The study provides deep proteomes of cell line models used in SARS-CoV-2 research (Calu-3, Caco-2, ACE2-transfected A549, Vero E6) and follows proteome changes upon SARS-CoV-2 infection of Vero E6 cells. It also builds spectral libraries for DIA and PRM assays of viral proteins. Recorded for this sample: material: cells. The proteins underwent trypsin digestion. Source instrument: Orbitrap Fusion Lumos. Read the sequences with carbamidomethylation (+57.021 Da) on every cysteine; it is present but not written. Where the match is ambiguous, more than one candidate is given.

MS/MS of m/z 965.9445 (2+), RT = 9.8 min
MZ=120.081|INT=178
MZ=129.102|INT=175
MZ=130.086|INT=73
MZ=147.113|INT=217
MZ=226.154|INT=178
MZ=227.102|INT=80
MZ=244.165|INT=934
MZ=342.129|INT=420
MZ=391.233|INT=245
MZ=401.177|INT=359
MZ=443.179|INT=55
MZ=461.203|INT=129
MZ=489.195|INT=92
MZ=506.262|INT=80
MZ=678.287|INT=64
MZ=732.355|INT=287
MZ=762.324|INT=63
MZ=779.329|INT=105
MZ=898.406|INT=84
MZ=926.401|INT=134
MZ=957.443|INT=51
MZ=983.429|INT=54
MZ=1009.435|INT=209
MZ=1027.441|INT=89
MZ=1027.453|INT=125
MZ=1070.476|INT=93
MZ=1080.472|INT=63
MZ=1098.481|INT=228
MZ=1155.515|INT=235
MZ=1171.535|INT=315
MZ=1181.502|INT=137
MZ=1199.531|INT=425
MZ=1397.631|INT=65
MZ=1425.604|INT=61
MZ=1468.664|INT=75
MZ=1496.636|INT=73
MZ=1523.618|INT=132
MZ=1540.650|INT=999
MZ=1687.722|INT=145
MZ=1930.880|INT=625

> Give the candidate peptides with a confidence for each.
REDGGYTFTATPEDFPK (firm, 99%)

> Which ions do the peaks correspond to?
- Imm-F, 120.081
- y(1)-H2O, 129.102
- y(1)-NH3, 130.086
- y(1), 147.113
- y(2)-H2O, 226.154
- int PE, 227.102
- y(2), 244.165
- int PED, 342.129
- y(3), 391.233
- b(3), 401.177
- int TPED, 443.179
- int PEDF, 489.195
- y(4), 506.262
- b(6), 678.287
- y(6), 732.355
- b(14)-NH3++, 762.324
- b(7), 779.329
- a(8), 898.406
- b(8), 926.401
- parent-NH3++, 957.443
- b(9)-H2O, 1009.435
- b(9), 1027.453
- b(10)-H2O, 1080.472
- b(10), 1098.481
- a(11), 1171.535
- b(11), 1199.531
- b(14)-NH3, 1523.618
- b(14), 1540.650
- b(15), 1687.722
- parent, 1930.880

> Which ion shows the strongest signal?
The identity of the m/z 1540.650 peak is b(14): the first 14 residues (REDGGYTFTATPED), charge 1+.

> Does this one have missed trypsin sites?
The sequence shows 1: after R1.